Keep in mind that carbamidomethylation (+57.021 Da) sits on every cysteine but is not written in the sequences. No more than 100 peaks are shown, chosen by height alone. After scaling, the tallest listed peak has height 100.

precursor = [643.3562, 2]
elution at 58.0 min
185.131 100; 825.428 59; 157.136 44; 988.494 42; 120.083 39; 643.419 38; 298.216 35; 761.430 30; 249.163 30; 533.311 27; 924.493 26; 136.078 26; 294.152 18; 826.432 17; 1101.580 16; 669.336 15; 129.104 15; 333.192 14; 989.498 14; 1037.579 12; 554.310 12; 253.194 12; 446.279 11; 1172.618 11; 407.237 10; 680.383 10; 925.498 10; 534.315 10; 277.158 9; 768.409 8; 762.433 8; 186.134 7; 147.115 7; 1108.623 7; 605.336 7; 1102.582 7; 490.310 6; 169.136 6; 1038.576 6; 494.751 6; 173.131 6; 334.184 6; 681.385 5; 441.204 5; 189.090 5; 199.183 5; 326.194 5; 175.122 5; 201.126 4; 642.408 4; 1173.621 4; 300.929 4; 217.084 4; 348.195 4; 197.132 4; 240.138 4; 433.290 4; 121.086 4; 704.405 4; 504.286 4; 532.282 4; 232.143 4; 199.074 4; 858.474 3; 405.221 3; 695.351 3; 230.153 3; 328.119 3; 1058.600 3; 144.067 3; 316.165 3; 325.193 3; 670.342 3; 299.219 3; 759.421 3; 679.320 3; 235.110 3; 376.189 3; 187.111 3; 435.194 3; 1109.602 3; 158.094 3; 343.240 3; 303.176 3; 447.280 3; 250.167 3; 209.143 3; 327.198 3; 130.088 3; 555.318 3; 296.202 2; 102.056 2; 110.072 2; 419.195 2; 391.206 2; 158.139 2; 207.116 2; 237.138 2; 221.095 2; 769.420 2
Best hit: IALYGVDFLM[Oxidation]K, 99%
PTMs: oxidation on M10; Monoisotopic mass: 1284.6788 Da; Bond coverage: 10 of 10; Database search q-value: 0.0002; From protein: Formate acetyltransferase (pflB, A0AAW9KBM5); Organism: Carnobacterium maltaromaticum; Measured neutral mass: 1284.698 Da
Explained peaks: 120.083 (imm F), 121.086 (imm F isotope), 129.104 (y(1)-H2O+), 130.088 (y(1)-NH3+), 136.078 (imm Y), 147.115 (y(1)+), 157.136 (a(2)+), 158.139 (a(2)+ isotope), 185.131 (b(2)+), 186.134 (b(2)+ isotope), 221.095 (internal YG), 230.153 (y(2)-CH4SO+), 249.163 (internal LY-CO), 250.167 (internal LY-CO isotope), 277.158 (internal LY), 294.152 (y(2)+), 298.216 (b(3)+), 299.219 (b(3)+ isotope), 343.240 (y(3)-CH4SO+), 348.195 (internal ALY), 376.189 (y(6)-NH3++), 405.221 (internal ALYG), 407.237 (y(3)+), 419.195 (internal GVDF), 435.194 (internal YGVD), 490.310 (y(4)-CH4SO+), 494.751 (y(8)++), 554.310 (y(4)+), 555.318 (y(4)+ isotope), 605.336 (y(5)-CH4SO+), 669.336 (y(5)+), 670.342 (y(5)+ isotope), 704.405 (y(6)-CH4SO+), 761.430 (y(7)-CH4SO+), 762.433 (y(7)-CH4SO+ isotope), 768.409 (y(6)+), 825.428 (y(7)+), 826.432 (y(7)+ isotope), 924.493 (y(8)-CH4SO+), 925.498 (y(8)-CH4SO+ isotope), 988.494 (y(8)+), 989.498 (y(8)+ isotope), 1037.579 (y(9)-CH4SO+), 1038.576 (y(9)-CH4SO+ isotope), 1101.580 (y(9)+), 1102.582 (y(9)+ isotope), 1108.623 (y(10)-CH4SO+), 1172.618 (y(10)+), 1173.621 (y(10)+ isotope)

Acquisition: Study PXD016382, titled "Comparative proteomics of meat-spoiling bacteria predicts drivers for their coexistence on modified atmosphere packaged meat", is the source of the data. Conditions of this sample: material: bacterial cells; medium: meat simulation medium; time: exponential growth phase. Digested with trypsin. The fragmentation method was HCD, and the measurements were made on Q Exactive HF-X.